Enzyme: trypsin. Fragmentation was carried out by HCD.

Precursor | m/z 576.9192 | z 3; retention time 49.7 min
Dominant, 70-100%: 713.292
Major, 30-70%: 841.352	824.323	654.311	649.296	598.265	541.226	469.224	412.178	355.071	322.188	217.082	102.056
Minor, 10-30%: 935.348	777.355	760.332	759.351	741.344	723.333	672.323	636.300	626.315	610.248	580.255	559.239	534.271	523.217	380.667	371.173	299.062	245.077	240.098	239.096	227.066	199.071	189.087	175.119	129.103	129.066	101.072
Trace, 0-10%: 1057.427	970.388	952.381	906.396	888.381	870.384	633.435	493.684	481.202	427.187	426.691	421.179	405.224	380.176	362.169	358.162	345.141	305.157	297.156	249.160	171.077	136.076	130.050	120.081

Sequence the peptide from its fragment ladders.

The precursor ion at m/z 576.9192 carries charge 3+, so its neutral mass is 1727.736 Da.

Start at 19.018 (water plus a proton) and follow the y series from the C-terminus:
y1 175.119: +156.101 = R
y2 322.188: +147.069 = F
y3 469.224: +147.036 = M(+15.99)
y4 598.265: +129.041 = E
y5 713.292: +115.027 = D
y6 841.352: +128.060 = Q
y7 970.388: +129.036 = E
y8 1057.427: +87.039 = S
From the last y ion up to MH+: 671.32 = a stretch of undetermined residues

Take a proton (1.007) as the start and read the b series from the N-terminus:
b(n) 559.239: +558.232 = a stretch of undetermined residues
b(n) 672.323: +113.084 = L/I
b(n) 759.351: +87.028 = S

Together the steps give <558.232>LSEQDEM[+15.9949]FR, with each open stretch written as its mass. L = Leu or Ile.

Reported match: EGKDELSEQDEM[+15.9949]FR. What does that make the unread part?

558.232 = EGKDE (calculated 558.229)
The whole peptide comes to 1727.731 Da, against 1727.736 measured.

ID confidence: 99%
Identified fragments:
y1 175.119
y2 322.188
y3 469.224
y4 598.265
y5 713.292
y6 841.352
y6^2 421.179
y7 970.388
y8 1057.427
b5 559.239
b6 672.323
b7 759.351
b7^2 380.176
y2-NH3 305.157
y3-CH4SO 405.224
y4-CH4SO 534.271
y4-H2O 580.255
y5-CH4SO 649.296
y6-CH4SO 777.355
y6-NH3 824.323
y7-CH4SO 906.396
y7-H2O 952.381
b3-H2O 297.156
b4-H2O 412.178
b5-H2O 541.226
b6-H2O 654.311
b7-H2O 741.344
b7-H2O^2 371.173
b8-H2O 870.384
a1 102.056
SE-CO internal 189.087
SE-H2O internal 199.071
SE internal 217.082
DE-H2O internal 227.066
DE internal 245.077
SEQ internal 345.141
DEL internal 358.162
imm Q 101.072
imm F 120.081